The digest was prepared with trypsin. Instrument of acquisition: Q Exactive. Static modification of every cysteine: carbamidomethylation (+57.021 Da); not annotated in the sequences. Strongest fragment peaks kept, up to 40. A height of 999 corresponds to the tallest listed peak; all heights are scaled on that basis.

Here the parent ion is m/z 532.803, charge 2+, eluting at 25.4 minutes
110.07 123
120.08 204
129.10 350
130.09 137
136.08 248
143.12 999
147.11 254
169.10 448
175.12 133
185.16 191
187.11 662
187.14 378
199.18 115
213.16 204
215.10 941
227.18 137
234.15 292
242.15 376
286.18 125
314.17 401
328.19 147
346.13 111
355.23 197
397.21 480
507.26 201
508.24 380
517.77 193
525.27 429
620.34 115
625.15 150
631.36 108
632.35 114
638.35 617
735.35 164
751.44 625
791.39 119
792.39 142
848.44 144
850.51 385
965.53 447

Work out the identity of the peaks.
y1 +K at 147.11; y2 +S at 234.15; y3 +Y at 397.21; y4 +Q at 525.27; y5 +I at 638.35; y6 +L at 751.44; y7 +V at 850.51; y8 +D at 965.53; b2 +VD at 215.10; b3 +V at 314.17; y1-18 at 129.10; y1-17 at 130.09; y4-18 at 507.26; y4-17 at 508.24; y5-18 at 620.34; a2 at 187.11; a3 at 286.18; int. VL-28 at 185.16; int. LI-28 at 199.18; int. VL at 213.16; int. LI at 227.18; int. IQ at 242.15; int. DVL at 328.19; int. LIQ at 355.23; immonium Y at 136.08

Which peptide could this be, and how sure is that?
VDVLIQYSK
Confidence: 0.99

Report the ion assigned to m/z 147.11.
The signal at m/z 147.11 corresponds to y1, namely the last residue (K), charge 1+.